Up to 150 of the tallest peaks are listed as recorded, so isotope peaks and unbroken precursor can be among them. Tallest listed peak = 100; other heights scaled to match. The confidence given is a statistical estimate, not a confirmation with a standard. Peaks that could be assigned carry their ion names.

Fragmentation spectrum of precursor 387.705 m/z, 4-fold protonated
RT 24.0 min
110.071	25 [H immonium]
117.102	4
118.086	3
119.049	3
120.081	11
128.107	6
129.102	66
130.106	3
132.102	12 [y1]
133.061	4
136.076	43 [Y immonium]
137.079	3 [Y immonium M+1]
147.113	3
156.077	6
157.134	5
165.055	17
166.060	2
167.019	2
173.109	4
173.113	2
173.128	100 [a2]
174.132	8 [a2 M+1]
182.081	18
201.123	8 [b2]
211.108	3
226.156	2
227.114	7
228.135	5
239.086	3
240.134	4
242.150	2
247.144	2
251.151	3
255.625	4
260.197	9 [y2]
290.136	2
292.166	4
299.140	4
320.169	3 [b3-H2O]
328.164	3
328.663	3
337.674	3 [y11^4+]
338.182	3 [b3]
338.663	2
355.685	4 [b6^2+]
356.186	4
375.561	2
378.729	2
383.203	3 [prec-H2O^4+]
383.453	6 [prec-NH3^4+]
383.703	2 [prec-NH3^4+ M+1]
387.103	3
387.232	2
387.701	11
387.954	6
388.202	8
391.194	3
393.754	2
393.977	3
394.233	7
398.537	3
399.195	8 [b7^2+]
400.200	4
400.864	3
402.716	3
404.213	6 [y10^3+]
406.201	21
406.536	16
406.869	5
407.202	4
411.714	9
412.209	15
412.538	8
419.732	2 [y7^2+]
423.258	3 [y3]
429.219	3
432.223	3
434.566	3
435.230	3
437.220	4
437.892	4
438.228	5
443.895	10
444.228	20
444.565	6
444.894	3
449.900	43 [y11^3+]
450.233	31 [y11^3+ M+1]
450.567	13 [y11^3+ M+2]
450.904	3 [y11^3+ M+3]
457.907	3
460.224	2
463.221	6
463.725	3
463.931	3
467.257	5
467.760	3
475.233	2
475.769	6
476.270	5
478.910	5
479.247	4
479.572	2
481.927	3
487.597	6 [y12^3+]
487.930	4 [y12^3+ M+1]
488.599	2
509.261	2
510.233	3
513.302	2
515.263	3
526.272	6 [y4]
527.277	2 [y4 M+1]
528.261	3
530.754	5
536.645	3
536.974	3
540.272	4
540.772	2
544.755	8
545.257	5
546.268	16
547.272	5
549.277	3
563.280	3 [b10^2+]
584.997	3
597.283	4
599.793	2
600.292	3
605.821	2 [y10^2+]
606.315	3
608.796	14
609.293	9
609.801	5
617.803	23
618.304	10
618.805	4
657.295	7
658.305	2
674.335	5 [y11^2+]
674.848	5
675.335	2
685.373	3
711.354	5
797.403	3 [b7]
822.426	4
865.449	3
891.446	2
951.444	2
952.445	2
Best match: SIHTRDSPKCYKL (0.99)
Modified residues: none
Calculated mass: 1546.7926 Da
Explained intensity: 36%
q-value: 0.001

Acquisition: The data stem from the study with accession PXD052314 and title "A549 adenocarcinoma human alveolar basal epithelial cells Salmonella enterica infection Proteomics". The study's record names Escherichia coli and Homo sapiens. Conditions of this sample: strain: A549; material: cells. Was there a digestion step? No, the peptides were measured without protease treatment. Spectra from Orbitrap Exploris 480, fragmentation method HCD.